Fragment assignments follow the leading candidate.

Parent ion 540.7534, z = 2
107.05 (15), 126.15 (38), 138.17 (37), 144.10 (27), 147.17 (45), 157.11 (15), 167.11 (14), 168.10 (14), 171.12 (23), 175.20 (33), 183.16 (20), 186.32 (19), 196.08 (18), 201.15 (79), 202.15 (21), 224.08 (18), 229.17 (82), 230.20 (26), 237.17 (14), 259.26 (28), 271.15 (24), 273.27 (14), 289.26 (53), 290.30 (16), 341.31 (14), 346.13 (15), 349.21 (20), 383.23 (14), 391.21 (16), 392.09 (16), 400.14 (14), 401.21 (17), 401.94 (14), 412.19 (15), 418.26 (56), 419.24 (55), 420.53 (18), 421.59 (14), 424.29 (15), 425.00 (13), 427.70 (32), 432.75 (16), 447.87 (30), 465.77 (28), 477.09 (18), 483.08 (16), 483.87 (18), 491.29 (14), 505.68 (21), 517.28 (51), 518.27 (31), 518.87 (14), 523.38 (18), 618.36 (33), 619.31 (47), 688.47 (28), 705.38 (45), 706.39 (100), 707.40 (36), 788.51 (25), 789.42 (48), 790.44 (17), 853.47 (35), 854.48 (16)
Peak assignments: {"y1": 175.20, "y2": 289.26, "y3": 418.26, "y4": 517.28, "y4 2+": 259.26, "y5": 618.36, "y6": 705.38, "y8 2+": 491.29, "b2": 229.17, "y1-H2O": 157.11, "y2-H2O": 271.15, "y3-NH3": 401.21, "a2": 201.15}
Proposed peptide: VEM(+15.99)STVENR
Confidence: 99%
Other candidates: none found
Modifications: oxidation on M3
Calculated mass: 1079.4917 Da
Precursor mass error: +0.5 ppm
Matched intensity: 30%
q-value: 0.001
From protein: Insulin-like growth factor 2 mRNA-binding protein 1 isoform X1 (LOC410398, A0A7M7SRB1)
Protein positions: 155-163

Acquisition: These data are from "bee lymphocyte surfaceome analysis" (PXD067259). Species sampled: Apis mellifera. Recorded for this sample: material: hemocytes; extract: cell-surface tryptic shaving peptides. Protein cleavage by trypsin. Acquisition: HCD on Orbitrap Exploris 240. Fragments were measured at unit resolution, so match them within 0.5 m/z.